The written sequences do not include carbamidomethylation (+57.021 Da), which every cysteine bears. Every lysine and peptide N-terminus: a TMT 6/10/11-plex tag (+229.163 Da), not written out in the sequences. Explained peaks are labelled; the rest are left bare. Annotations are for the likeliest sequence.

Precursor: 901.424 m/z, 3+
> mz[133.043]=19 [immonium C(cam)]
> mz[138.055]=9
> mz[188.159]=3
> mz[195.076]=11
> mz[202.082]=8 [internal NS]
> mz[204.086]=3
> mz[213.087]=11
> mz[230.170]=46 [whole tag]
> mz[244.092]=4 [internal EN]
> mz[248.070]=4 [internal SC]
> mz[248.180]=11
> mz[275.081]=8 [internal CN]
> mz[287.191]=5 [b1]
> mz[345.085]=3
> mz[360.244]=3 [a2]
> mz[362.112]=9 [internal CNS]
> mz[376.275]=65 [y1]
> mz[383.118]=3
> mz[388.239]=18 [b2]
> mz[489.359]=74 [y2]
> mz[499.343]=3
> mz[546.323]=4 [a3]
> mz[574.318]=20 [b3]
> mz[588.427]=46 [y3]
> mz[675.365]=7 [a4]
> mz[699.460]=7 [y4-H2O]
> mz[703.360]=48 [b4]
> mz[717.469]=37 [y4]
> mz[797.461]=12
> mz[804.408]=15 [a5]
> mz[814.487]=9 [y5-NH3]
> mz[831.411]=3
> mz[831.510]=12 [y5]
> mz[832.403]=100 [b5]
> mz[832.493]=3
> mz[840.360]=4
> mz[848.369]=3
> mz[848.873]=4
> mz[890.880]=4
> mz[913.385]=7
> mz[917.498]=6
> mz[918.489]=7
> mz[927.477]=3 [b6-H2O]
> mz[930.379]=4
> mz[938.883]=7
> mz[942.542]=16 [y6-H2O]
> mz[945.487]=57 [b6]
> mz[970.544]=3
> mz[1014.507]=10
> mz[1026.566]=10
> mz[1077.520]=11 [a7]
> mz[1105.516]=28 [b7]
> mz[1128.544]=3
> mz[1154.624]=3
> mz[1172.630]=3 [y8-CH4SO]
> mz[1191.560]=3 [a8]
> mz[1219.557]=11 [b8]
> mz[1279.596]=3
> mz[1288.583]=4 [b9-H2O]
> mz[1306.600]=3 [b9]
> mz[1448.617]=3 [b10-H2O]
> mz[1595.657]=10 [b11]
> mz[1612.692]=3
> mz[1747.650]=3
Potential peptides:
* GTWEELCNSCEM[+15.9949]ENEVLK, probability 0.99
Theoretical neutral mass: 2701.2439 Da; Intensity explained: 82%; Bonds covered: 15 of 17; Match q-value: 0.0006; Protein match: Fatty acid CoA ligase Acsl3 (ACSL3, O95573); Species: Homo sapiens; Order not shown by the fragments: C10-E11, M12-E13

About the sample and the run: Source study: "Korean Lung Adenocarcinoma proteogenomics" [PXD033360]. This sample is of Homo sapiens origin. The sample: material: lung tissue; clinical group: never-smoker lung adenocarcinoma without EGFR or ALK alteration; extract: tryptic peptides, high-pH reversed-phase fraction, global proteome; fraction: 24. The peptides come from proteins digested with trypsin. Acquisition: HCD on Q Exactive.